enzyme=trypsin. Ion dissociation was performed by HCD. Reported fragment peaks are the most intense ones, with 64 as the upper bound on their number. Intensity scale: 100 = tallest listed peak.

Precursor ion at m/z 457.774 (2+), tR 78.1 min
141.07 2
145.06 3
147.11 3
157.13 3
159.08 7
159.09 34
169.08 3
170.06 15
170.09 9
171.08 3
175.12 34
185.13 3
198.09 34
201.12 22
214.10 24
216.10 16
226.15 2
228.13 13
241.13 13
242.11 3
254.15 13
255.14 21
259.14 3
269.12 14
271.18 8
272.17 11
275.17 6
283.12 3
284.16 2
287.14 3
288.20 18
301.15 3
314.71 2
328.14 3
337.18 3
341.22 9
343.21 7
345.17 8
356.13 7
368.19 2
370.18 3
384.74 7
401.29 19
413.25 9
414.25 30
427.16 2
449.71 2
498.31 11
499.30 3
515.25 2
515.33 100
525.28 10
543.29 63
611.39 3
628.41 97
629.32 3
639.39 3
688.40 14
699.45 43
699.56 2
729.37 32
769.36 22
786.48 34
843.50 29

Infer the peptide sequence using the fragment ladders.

The uncharged mass of the precursor at m/z 457.774 (2+) is 913.533 Da.

Here is the y series, read from the C-terminus and starting from water plus a proton (19.018):
y1 175.12: +156.10 = R
y2 288.20: +113.08 = L/I
y3 401.29: +113.09 = L/I
y4 515.33: +114.04 = N
y5 628.41: +113.08 = L/I
y6 699.45: +71.04 = A
y7 786.48: +87.03 = S
y8 843.50: +57.02 = G
From the last y ion to the whole peptide (MH+): 71.04 = A

b series, read from the N-terminus, beginning at a proton (1.007):
b(n) 216.10: +215.09 = possibly N + T, or Q + S (order not shown)
b(n) 287.14: +71.04 = A

With a calculated mass of 913.535 Da, AGSALNLIR is the matched peptide. The masses do not tell L from I, so that choice is not read from the ladders.

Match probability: 99%
Ion assignments: 141.07 (int. SA-H2O), 145.06 (int. GS), 157.13 (int. AL-CO), 159.08 (int. SA), 175.12 (y1), 185.13 (int. AL), 198.09 (b3-H2O), 216.10 (b3), 228.13 (int. LN), 259.14 (a4), 269.12 (b4-H2O), 271.18 (y2-NH3), 287.14 (b4), 288.20 (y2), 314.71 (y5++), 341.22 (int. LNL), 384.74 (y7-H2O++), 401.29 (y3), 413.25 (y8-H2O++), 498.31 (y4-NH3), 515.33 (y4), 611.39 (y5-NH3), 628.41 (y5), 699.45 (y6), 786.48 (y7), 843.50 (y8)
Probably mixed in: WWEAAPR/2 at m/z 458.23, with 272.17 (y2), 343.21 (y3), 414.25 (y4), 543.29 (y5), 729.37 (y6)